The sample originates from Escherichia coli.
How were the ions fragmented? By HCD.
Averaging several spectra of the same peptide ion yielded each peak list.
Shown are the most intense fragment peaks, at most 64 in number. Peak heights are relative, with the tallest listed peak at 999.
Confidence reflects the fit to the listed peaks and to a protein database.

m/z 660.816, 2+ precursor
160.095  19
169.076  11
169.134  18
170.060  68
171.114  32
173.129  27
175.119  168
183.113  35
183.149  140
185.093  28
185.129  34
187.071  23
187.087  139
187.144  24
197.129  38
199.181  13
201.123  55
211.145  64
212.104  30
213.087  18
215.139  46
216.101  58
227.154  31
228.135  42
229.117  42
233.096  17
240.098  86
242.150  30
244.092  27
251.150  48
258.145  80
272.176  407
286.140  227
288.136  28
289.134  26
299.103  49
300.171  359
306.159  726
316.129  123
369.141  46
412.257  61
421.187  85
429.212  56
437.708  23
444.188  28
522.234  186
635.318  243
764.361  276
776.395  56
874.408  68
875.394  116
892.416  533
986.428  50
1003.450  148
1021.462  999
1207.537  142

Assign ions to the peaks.
y1 175.119, y2 306.159, y3 421.187, y4 522.234, y5 635.318, y6 764.361, y7 892.416, y8 1021.462, y9 1207.537, b2 300.171, b3 429.212, y2-NH3 289.134, y7-H2O 874.408, y7-NH3 875.394, y7-H2O^2+ 437.708, y8-H2O 1003.450, a2 272.176, int. LT-CO 187.144, int. LT-H2O 197.129, int. LT 215.139, int. WE-CO 288.136, int. WE 316.129, int. WEQ 444.188

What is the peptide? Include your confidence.
* IWEQELTDMR	very high

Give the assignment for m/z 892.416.
The ion observed at m/z 892.416 is y7. It represents the last 7 residues (QELTDMR), charge 1+.

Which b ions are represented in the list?
b2 and b3.